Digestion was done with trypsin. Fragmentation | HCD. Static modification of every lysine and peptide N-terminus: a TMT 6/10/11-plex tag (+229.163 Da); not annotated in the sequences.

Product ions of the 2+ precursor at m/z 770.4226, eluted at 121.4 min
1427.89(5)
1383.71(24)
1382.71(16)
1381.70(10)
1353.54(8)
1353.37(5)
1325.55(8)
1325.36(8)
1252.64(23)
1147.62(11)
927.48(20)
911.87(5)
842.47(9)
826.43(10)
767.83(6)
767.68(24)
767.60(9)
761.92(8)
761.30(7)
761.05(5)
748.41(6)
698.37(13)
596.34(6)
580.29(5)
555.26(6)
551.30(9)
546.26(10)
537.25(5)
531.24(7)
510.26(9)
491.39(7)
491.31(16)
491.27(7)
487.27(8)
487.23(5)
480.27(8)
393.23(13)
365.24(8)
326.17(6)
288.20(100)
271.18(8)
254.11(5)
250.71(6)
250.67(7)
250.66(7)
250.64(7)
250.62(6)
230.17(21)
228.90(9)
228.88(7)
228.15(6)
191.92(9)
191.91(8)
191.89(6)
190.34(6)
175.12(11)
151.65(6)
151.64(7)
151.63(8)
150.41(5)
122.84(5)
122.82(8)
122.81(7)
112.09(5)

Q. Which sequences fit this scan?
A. YSAFAGTPLDLR
ID confidence: 99%

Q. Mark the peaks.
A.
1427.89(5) [?]
1383.71(24) [?]
1382.71(16) [?]
1381.70(10) [?]
1353.54(8) [?]
1353.37(5) [?]
1325.55(8) [?]
1325.36(8) [?]
1252.64(23) [b10]
1147.62(11) [y11]
927.48(20) [b7]
911.87(5) [?]
842.47(9) [y8]
826.43(10) [b6]
767.83(6) [?]
767.68(24) [?]
767.60(9) [?]
761.92(8) [?]
761.30(7) [?]
761.05(5) [?]
748.41(6) [?]
698.37(13) [b4]
596.34(6) [y5-NH3]
580.29(5) [?]
555.26(6) [?]
551.30(9) [b3]
546.26(10) [?]
537.25(5) [?]
531.24(7) [?]
510.26(9) [?]
491.39(7) [?]
491.31(16) [?]
491.27(7) [?]
487.27(8) [?]
487.23(5) [?]
480.27(8) [b2]
393.23(13) [b1]
365.24(8) [a1]
326.17(6) [internal PLD]
288.20(100) [y2]
271.18(8) [y2-NH3]
254.11(5) [?]
250.71(6) [?]
250.67(7) [?]
250.66(7) [?]
250.64(7) [?]
250.62(6) [?]
230.17(21) [whole tag]
228.90(9) [?]
228.88(7) [?]
228.15(6) [?]
191.92(9) [?]
191.91(8) [?]
191.89(6) [?]
190.34(6) [?]
175.12(11) [y1]
151.65(6) [?]
151.64(7) [?]
151.63(8) [?]
150.41(5) [?]
122.84(5) [?]
122.82(8) [?]
122.81(7) [?]
112.09(5) [imm(R-NH3)]

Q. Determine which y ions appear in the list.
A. y1, y2, y8 and y11.

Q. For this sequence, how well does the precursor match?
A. Since the calculated m/z is 770.4221, the error works out to +0.7 ppm.

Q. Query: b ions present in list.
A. b1, b2, b3, b4, b6, b7 and b10.

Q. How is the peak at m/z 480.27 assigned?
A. For m/z 480.27, the assignment is b2: the first 2 residues (YS), charge 1+.